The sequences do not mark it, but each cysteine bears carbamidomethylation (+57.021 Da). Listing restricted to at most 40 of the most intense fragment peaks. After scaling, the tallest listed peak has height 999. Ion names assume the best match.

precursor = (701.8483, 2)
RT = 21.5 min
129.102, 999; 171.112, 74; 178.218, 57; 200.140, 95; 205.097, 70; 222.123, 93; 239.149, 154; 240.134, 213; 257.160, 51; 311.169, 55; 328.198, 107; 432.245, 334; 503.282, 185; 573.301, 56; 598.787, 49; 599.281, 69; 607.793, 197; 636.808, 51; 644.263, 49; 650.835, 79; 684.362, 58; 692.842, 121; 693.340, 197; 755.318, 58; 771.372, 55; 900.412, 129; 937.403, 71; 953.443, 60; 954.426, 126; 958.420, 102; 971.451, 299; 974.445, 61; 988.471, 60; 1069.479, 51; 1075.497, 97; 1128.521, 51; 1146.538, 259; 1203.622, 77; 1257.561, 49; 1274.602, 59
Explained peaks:
171.112 → y2-H2O
200.140 → internal AK
239.149 → b2-H2O
240.134 → b2-NH3
257.160 → b2
311.169 → b3-NH3
328.198 → b3
432.245 → y4
503.282 → y5
598.787 → b11-H2O++
599.281 → b11-NH3++
607.793 → b11++
692.842 → prec-H2O++
693.340 → prec-NH3++
771.372 → b7
900.412 → b8
953.443 → b9-H2O
954.426 → b9-NH3
971.451 → b9
974.445 → y9
1075.497 → y10
1128.521 → y11-H2O
1146.538 → y11
1257.561 → y12-NH3
1274.602 → y12
Peptide call: KQATNNNEAKN(deam)GI, probability 0.99
Molecular formula: C56H95N19O23; Monoisotopic mass: 1401.6848 Da; Error: -2.0 ppm; Bond coverage: 8 of 12; Protein match: Retinol dehydrogenase 10 (RDH10, Q8IZV5); Position in protein: 329-341; Taxon: Homo sapiens; Measured neutral mass: 1401.682 Da; Order not shown by the fragments: K10-N11, G12-I13

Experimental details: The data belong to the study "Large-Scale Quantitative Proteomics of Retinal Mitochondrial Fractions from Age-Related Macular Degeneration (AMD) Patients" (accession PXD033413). Species sampled: Homo sapiens. Conditions of this sample: material: retinal pigment epithelium, organelle-enriched fraction; clinical group: no AMD (Minnesota Grading System stage 1). The digest was prepared with trypsin. MS used: Orbitrap Fusion Lumos.